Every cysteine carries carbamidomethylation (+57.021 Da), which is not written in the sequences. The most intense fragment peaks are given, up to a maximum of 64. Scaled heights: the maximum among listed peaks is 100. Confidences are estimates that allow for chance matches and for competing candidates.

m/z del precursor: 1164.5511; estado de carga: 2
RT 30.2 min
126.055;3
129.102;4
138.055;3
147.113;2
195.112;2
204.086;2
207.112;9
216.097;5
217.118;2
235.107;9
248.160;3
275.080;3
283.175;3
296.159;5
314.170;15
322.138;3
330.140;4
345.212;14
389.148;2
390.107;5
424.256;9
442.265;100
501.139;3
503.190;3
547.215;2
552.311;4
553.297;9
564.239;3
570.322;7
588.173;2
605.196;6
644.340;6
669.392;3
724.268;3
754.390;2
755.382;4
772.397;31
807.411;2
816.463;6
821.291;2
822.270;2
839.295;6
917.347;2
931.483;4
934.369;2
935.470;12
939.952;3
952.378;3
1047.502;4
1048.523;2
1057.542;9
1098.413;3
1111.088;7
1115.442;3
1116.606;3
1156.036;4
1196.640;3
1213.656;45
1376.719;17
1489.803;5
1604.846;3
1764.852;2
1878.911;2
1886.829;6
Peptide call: SFSQNCDIYPGKDFVQPPTK (prob. 0.99)
Mods: only the fixed ones; Intensity explained: 76%; Bonds covered: 17 of 19; Protein: Kininogen-1 (KNG1, P01042); Species: Homo sapiens; Measured neutral mass: 2327.088 Da
Ion assignments:
147.113 → y1
248.160 → y2
345.212 → y3
442.265 → y4
570.322 → y5
669.392 → y6
816.463 → y7
931.483 → y8
1116.606 → y10
1213.656 → y11
1376.719 → y12
1489.803 → y13
1604.846 → y14
1764.852 → y15
1878.911 → y16
939.952 → y16²⁺
1047.502 → y18²⁺
235.107 → b2
322.138 → b3
564.239 → b5
724.268 → b6
839.295 → b7
952.378 → b8
1115.442 → b9
1886.829 → b16
129.102 → y1-H2O
424.256 → y4-H2O
552.311 → y5-H2O
553.297 → y5-NH3
1196.640 → y11-NH3
547.215 → b5-NH3
821.291 → b7-H2O
822.270 → b7-NH3
934.369 → b8-H2O
1098.413 → b9-NH3
207.112 → a2
1156.036 → precursor-NH3²⁺
195.112 → PP internal
216.097 → SQ internal
275.080 → NC internal
283.175 → PGK internal
296.159 → PPT internal
330.140 → SQN internal
389.148 → CDI internal
390.107 → NCD internal
503.190 → NCDI internal
644.340 → PGKDFV internal

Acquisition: The sample is from Homo sapiens. Sample conditions: material: urine; clinical group: healthy; extract: protein fraction (ultrafiltration retentate, digested); fraction: fraction 6; method: LC-MS/MS, Q Exactive. These are HCD spectra.